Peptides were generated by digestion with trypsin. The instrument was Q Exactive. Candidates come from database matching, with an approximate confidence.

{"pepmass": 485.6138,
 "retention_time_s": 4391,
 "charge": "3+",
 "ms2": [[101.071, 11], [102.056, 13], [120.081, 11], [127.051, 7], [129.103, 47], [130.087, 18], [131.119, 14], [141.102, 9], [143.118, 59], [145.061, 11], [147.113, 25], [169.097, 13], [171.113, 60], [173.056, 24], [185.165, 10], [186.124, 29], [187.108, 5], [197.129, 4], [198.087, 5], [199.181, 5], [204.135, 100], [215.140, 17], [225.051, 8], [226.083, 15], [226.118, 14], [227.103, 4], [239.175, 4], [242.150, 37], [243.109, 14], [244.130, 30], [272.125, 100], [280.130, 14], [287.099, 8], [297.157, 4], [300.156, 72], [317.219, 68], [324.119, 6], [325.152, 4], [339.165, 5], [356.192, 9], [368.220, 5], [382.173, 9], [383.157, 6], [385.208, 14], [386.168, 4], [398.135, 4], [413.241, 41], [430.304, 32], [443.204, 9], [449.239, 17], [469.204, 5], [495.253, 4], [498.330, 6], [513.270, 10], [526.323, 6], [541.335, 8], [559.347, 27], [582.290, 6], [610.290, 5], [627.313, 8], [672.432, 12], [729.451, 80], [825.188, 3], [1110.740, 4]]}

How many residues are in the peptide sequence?
The peptide is 14 residues long.

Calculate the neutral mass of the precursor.
Neutral mass = 3 × (m/z − 1.00728) = 1453.820 Da.

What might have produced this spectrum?
1. DGVLQNVGLELLGK (prob. 0.99)

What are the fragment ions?
Imm-Q = 101.071 | Imm-E = 102.056 | y1-H2O = 129.103 | y1-NH3 = 130.087 | int. GL-CO = 143.118 | a2 = 145.061 | y1 = 147.113 | int. GL = 171.113 | b2 = 173.056 | y2-H2O = 186.124 | y2-NH3 = 187.108 | y2 = 204.135 | int. LQ = 242.150 | int. QN = 243.109 | a3 = 244.130 | b3 = 272.125 | int. GLE = 300.156 | y3 = 317.219 | int. LQN = 356.192 | b4 = 385.208 | int. GLEL = 413.241 | y4 = 430.304 | b5-H2O = 495.253 | b5 = 513.270 | y5-H2O = 541.335 | y5 = 559.347 | b6-NH3 = 610.290 | b6 = 627.313 | y6 = 672.432 | y7 = 729.451

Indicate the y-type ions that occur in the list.
y1, y2, y3, y4, y5, y6 and y7.

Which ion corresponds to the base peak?
m/z 204.135 represents y2, namely the last 2 residues (GK), charge 1+.

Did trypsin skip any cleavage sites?
Zero.